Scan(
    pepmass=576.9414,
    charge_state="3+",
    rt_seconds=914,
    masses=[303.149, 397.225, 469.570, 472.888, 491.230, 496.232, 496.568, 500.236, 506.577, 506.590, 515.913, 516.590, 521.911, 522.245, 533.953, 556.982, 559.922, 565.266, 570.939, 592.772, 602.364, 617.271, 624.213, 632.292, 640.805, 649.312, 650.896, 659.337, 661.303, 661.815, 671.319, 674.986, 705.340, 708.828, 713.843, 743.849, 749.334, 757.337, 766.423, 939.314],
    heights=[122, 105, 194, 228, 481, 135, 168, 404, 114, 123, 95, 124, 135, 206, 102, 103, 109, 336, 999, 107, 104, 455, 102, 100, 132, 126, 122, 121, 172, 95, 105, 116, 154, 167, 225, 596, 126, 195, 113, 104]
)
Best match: EIAHRYNDLGEQHF, good
Mods: none
Molecular formula: C76H109N23O24
Precursor mass error: +0.5 ppm
Share of listed intensity explained: 48%
Bonds covered: 4 of 13
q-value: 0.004
Protein: Albumin (Alb, P07724)
Measured neutral mass: 1727.802 Da
Order not shown by the fragments: E1-I2, A3-D8, G10-Q12, H13-F14
What each peak is: 303.149: y2 | 491.230: b8-H2O²⁺ | 496.232: y12³⁺ | 496.568: y12³⁺ iso1 | 500.236: b8²⁺ | 570.939: precursor-H2O³⁺ | 617.271: y5 | 640.805: b11-H2O²⁺ | 713.843: b12²⁺ | 743.849: y12²⁺

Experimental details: Sample from Mus musculus. Sample details: material: plasma; extract: endogenous peptide extract. Digestion enzyme: none used. Spectrometer: timsTOF HT.